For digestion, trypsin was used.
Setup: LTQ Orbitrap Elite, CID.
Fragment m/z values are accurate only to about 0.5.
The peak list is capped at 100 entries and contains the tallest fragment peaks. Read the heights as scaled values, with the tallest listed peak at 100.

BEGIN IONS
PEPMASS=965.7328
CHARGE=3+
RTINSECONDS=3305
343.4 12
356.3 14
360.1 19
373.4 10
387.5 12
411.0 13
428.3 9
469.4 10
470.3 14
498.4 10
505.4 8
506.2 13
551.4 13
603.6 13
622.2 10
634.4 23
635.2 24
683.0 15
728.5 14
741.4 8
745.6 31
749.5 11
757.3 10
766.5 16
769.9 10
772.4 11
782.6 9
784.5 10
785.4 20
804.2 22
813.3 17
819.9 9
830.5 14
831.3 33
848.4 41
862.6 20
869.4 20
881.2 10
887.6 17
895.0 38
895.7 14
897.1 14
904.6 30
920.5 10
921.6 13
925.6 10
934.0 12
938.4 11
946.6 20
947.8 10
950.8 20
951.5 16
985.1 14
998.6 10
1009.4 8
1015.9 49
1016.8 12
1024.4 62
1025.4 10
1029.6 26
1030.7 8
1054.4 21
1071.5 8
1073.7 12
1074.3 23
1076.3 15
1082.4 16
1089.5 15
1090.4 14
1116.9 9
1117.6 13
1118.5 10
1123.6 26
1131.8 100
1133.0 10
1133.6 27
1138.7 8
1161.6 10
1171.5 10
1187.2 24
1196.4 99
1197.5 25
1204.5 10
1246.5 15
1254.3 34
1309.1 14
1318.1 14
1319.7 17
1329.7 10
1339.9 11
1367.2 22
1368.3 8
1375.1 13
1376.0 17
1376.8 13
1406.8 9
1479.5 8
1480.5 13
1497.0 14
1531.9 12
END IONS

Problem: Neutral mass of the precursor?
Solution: Evaluating 3 × (m/z − 1.00728) gives 2894.177 Da.

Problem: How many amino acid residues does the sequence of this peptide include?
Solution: Number of residues: 25.

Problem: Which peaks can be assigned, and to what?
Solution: 634.4: y(5); 683.0: b(12)++; 766.5: y(13)++; 830.5: y(14)++; 831.3: y(7)-NH3; 848.4: y(7); 895.0: y(15)++; 1015.9: b(18)-H2O++ or b(18)-NH3++; 1024.4: b(18)++; 1071.5: y(9)-H2O; 1089.5: y(9); 1131.8: b(20)++; 1196.4: b(21)++; 1318.1: b(23)++; 1375.1: b(24)++; 1531.9: y(13)

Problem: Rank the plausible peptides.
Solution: WTSDMQGDGEEQNKEALQDVEDENQ
Confidence: 0.99

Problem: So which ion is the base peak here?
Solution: m/z 1131.8 is identified as b(20)++, representing the first 20 residues (WTSDMQGDGEEQNKEALQDV), charge 2+.